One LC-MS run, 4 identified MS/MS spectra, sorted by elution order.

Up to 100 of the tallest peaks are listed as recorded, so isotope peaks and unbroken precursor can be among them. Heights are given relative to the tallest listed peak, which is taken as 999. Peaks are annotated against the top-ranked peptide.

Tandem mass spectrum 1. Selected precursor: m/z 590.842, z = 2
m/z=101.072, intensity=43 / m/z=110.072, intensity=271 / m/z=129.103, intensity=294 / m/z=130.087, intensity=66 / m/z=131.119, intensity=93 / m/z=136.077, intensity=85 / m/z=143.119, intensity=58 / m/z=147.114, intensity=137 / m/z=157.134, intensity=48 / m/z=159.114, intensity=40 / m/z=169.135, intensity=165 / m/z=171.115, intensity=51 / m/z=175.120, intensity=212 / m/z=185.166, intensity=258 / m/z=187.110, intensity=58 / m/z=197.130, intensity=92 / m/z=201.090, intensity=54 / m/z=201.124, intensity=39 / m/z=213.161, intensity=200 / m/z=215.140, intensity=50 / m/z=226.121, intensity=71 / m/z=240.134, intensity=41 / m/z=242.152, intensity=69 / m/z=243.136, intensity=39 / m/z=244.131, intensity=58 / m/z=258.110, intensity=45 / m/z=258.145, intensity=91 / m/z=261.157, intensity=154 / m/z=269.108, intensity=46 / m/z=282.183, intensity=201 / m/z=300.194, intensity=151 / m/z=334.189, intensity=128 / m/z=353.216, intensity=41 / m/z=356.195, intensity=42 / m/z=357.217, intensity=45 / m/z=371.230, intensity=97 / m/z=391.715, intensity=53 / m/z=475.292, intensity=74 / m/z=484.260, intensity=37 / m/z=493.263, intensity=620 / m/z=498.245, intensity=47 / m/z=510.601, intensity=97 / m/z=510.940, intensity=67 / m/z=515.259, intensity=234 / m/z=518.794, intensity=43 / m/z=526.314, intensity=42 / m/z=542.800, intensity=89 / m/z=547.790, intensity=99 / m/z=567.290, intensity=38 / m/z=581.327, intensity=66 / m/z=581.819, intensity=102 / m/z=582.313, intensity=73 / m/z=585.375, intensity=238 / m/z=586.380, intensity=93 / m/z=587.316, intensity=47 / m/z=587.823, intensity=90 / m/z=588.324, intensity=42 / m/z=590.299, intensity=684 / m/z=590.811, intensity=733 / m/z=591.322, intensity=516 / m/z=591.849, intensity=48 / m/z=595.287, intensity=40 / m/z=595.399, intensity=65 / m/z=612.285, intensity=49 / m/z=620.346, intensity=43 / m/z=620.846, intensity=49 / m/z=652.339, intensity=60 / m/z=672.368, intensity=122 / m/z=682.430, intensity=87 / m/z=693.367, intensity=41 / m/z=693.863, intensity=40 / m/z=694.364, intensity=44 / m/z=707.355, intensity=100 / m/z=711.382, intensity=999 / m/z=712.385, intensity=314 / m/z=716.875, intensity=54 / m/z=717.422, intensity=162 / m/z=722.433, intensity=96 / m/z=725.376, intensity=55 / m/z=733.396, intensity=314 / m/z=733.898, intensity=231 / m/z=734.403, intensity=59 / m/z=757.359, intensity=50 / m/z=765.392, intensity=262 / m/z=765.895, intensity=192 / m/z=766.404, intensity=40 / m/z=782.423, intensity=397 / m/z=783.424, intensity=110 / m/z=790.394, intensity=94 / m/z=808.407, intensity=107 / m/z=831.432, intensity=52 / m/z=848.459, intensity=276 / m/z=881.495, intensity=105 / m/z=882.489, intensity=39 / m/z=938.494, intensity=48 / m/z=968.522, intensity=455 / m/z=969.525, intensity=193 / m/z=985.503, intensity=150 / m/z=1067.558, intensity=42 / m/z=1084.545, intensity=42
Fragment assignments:
175.120	y1
515.259	y5
711.382	y7
356.195	y7++
782.423	y8
391.715	y8++
881.495	y9
968.522	y10
213.161	b2
300.194	b3
693.367	y7-H2O
765.392	y8-NH3
282.183	b3-H2O
185.166	a2
226.121	int(PGA)
240.134	int(SVA-H2O)
258.145	int(SVA)
371.230	int(LSVA)
712.385	y7 isotope
783.424	y8 isotope
969.525	y10 isotope
Call: VLSVAPVPGADR
Probability correct: 99%

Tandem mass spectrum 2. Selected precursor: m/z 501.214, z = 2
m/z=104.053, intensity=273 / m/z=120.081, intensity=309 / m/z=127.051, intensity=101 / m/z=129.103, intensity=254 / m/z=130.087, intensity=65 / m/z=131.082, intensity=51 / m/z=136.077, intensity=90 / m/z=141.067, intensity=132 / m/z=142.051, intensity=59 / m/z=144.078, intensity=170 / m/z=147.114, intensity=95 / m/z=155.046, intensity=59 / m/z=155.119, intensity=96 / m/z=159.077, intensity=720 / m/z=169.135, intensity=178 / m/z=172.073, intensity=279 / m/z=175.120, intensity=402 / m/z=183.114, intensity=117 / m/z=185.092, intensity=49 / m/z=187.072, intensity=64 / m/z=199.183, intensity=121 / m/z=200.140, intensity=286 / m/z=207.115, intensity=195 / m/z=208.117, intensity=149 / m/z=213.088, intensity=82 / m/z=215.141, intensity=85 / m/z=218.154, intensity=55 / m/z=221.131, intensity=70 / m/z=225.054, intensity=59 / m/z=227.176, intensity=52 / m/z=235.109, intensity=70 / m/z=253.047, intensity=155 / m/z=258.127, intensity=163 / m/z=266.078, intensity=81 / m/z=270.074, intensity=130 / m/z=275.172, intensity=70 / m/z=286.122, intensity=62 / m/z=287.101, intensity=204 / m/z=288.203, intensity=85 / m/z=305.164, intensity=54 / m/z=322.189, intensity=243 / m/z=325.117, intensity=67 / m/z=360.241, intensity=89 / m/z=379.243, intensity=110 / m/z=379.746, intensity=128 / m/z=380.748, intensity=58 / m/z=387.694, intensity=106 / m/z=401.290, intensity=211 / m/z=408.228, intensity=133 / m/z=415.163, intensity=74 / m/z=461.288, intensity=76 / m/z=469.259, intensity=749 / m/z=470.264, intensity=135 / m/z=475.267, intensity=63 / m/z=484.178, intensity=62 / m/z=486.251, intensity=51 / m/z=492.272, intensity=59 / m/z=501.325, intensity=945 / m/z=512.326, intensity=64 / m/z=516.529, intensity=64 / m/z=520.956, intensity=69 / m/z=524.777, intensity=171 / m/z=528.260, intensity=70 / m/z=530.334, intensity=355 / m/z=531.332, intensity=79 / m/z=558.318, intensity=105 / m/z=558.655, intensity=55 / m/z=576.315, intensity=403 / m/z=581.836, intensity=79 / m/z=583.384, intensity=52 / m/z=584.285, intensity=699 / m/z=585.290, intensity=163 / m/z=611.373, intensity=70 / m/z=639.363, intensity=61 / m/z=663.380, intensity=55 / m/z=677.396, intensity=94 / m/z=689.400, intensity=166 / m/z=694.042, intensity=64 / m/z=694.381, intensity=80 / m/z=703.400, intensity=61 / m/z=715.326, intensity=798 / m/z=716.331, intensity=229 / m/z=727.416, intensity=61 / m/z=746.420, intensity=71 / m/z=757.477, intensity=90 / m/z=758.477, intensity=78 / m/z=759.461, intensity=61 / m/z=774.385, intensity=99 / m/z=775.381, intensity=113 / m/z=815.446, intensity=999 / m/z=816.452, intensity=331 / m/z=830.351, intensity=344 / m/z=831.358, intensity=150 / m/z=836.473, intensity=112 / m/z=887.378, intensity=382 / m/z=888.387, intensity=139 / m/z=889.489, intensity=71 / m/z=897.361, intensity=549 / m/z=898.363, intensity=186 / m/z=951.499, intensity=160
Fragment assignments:
175.120	y1
322.189	y2
469.259	y3
584.285	y4
715.326	y5
830.351	y6
887.378	y7
172.073	b2
287.101	b3
305.164	y2-NH3
155.046	b2-NH3
270.074	b3-NH3
144.078	a2
104.053	imm(M)
120.081	imm(F)
470.264	y3 isotope
585.290	y4 isotope
716.331	y5 isotope
831.358	y6 isotope
888.387	y7 isotope
Call: NGDMDFFR
Probability correct: 99%

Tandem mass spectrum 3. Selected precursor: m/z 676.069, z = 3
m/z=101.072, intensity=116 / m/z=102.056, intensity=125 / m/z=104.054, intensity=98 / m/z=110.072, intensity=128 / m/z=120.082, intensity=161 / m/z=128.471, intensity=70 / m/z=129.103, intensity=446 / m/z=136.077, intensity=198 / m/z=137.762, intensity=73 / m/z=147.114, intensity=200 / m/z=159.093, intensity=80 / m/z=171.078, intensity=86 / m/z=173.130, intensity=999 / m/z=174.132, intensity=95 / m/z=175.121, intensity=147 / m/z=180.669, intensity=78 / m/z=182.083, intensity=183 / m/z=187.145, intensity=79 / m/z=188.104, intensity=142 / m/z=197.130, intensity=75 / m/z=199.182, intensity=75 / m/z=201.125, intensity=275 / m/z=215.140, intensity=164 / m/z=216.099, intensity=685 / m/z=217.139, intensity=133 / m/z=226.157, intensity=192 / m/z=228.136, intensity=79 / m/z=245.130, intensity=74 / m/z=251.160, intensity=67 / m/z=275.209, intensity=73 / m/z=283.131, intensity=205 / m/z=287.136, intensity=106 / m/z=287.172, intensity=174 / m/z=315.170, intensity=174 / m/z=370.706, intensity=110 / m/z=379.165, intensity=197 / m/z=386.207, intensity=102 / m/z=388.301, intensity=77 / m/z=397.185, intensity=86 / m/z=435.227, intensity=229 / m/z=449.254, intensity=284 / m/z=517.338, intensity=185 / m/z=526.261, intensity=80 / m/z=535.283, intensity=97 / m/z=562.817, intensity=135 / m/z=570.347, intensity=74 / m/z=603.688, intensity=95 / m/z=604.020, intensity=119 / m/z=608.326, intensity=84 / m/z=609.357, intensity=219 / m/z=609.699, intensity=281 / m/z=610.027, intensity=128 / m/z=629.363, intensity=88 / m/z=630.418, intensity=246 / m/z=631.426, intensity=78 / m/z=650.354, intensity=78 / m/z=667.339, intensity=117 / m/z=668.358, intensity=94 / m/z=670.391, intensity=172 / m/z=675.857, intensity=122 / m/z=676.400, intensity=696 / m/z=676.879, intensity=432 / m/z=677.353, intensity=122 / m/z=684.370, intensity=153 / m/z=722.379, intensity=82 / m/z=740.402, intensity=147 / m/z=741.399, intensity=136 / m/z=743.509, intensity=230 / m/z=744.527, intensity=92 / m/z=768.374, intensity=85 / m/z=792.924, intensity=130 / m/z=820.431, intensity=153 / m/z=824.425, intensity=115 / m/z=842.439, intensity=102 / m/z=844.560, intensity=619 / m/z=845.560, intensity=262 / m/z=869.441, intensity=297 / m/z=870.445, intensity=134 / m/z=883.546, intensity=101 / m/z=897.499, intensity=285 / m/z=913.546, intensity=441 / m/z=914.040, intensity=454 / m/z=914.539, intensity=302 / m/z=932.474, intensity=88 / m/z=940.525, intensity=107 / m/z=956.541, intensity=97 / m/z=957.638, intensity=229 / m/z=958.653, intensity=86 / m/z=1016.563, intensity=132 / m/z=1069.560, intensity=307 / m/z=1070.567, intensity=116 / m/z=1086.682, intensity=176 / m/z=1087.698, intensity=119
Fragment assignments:
147.114	y1
275.209	y2
517.338	y4
630.418	y5
743.509	y6
844.560	y7
957.638	y8
1086.682	y9
913.546	y16++
201.125	b2
940.525	b9
1069.560	b10
535.283	b10++
129.103	y1-H2O
173.130	a2
670.391	parent-NH3+++
287.136	int(TGQ)
101.072	imm(Q)
102.056	imm(E)
174.132	a2 isotope
631.426	y5 isotope
845.560	y7 isotope
914.040	y16++ isotope
914.539	y16++ 2nd isotope
1070.567	b10 isotope
Call: SLPKLDTGQELTLLELKK
Probability correct: 99%

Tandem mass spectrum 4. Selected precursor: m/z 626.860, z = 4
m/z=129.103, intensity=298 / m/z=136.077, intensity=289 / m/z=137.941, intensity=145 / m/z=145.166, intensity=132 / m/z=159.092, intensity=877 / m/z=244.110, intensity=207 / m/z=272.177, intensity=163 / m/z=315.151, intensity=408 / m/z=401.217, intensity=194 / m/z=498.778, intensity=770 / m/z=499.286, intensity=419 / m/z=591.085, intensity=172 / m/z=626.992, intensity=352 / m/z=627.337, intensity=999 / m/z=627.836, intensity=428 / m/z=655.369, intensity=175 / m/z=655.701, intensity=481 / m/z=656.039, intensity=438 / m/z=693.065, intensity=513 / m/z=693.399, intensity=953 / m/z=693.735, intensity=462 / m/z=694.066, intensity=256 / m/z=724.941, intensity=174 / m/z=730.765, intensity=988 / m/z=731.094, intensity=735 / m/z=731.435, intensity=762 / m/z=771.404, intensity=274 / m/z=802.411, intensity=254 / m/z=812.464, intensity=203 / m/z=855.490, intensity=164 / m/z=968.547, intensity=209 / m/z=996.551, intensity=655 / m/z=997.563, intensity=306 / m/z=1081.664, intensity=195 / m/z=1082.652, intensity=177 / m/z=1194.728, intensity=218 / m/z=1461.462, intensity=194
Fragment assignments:
272.177	y2
771.404	y6
996.551	y8
498.778	y8++
693.065	y18+++
730.765	y19+++
315.151	b3
655.369	b6
244.110	int(GW)
159.092	imm(W)
693.399	y18+++ isotope
693.735	y18+++ 2nd isotope
694.066	y18+++ 3rd isotope
731.094	y19+++ isotope
997.563	y8 isotope
Call: AGWIINLGRTEALLPKEEQIPR
Probability correct: 90%

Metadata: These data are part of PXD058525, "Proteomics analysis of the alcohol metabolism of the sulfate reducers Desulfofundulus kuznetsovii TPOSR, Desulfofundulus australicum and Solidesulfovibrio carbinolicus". Sample conditions: material: cells; genotype: wild type; treatment: electron donor: ethanol; dose: 20 mM; medium: sulfate basal medium with cobalt and vitamin B12; time: mid-exponential phase. Cleaved with trypsin. Instrument: Orbitrap Exploris 480 (fragmentation by HCD).